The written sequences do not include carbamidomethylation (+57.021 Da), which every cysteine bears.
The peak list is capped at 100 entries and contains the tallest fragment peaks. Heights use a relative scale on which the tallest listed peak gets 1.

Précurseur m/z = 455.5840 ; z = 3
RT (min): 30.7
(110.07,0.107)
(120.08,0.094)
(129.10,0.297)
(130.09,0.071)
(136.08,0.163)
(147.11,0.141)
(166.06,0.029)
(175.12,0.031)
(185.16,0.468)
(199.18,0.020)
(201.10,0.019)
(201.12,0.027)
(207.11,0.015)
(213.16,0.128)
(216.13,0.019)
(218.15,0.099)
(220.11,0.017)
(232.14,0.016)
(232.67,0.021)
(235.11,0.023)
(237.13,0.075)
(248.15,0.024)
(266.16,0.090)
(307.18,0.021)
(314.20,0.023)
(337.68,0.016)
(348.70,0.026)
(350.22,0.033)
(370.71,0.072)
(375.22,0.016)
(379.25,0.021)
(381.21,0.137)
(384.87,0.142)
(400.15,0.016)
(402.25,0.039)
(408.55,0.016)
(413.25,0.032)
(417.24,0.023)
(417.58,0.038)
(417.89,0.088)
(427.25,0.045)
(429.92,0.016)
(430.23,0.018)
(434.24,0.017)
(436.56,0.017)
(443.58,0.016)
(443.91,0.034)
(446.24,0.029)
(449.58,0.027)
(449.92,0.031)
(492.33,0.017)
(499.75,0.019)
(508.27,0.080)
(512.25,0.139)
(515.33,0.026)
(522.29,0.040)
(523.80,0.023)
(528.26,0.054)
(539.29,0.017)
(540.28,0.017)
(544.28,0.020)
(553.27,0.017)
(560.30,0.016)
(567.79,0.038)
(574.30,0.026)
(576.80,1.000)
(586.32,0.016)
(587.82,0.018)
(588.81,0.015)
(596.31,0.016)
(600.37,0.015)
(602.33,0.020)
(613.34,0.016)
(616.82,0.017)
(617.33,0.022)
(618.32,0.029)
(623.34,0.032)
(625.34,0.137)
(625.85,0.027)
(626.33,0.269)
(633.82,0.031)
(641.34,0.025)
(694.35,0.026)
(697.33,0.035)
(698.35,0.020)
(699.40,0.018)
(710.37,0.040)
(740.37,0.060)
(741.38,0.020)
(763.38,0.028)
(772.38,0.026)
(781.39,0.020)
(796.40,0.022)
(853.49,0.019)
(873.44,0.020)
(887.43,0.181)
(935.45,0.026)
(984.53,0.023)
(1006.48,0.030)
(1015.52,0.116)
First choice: LVHKFDLMYAK
Estimated confidence: firm
Also possible: none
Mods: none
Precursor error: -1.5 ppm
Neutral mass: 1363.730 Da
Ion assignments:
* 110.07 = imm H
* 120.08 = imm F
* 129.10 = y1-H2O
* 130.09 = y1-NH3
* 136.08 = imm Y
* 147.11 = y1
* 185.16 = a2
* 201.12 = y2-NH3
* 207.11 = int(YA-CO)
* 213.16 = b2
* 218.15 = y2
* 235.11 = int(YA)
* 237.13 = int(VH)
* 266.16 = int(HK)
* 350.22 = b3
* 370.71 = b6^2
* 381.21 = y3
* 384.87 = y9^3
* 417.89 = y10^3
* 427.25 = b7^2
* 449.58 = p-H2O^3
* 449.92 = p-H2O^3 isotope
* 499.75 = y8-NH3^2
* 508.27 = y8^2
* 512.25 = y4
* 528.26 = int(HKFD)
* 567.79 = y9-H2O^2
* 574.30 = b9^2
* 576.80 = y9^2
* 617.33 = y10-H2O^2
* 625.34 = y5
* 626.33 = y10^2
* 740.37 = y6
* 853.49 = b7
* 887.43 = y7
* 984.53 = b8
* 1015.52 = y8

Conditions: MS/MS fragmentation: HCD. Material: synthetic peptides.